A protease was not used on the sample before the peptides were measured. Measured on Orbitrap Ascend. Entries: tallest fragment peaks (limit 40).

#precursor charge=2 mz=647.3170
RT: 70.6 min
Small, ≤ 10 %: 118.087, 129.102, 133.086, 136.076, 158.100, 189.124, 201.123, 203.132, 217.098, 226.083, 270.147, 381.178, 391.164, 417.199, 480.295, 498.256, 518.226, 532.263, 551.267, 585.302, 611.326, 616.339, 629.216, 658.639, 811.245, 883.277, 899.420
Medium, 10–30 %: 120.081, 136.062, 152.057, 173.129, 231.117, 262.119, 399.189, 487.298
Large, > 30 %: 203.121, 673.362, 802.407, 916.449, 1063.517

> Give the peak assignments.
487.30  y4
616.34  y5 +E
673.36  y6 +G
802.41  y7 +E
916.45  y8 +N
1063.52  y9 +F
532.26  y9++
231.12  b2 +MV
899.42  y8-NH3
203.12  a2
262.12  internal FN
391.16  internal FNE
120.08  immonium F

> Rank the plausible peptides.
MVFNEGEAQRL (confident, 99%)

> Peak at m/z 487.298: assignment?
The signal at m/z 487.298 corresponds to y4, namely the last 4 residues (AQRL), charge 1+.

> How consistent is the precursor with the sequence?
The calculated value is m/z 647.3164, and the resulting error is +0.9 ppm.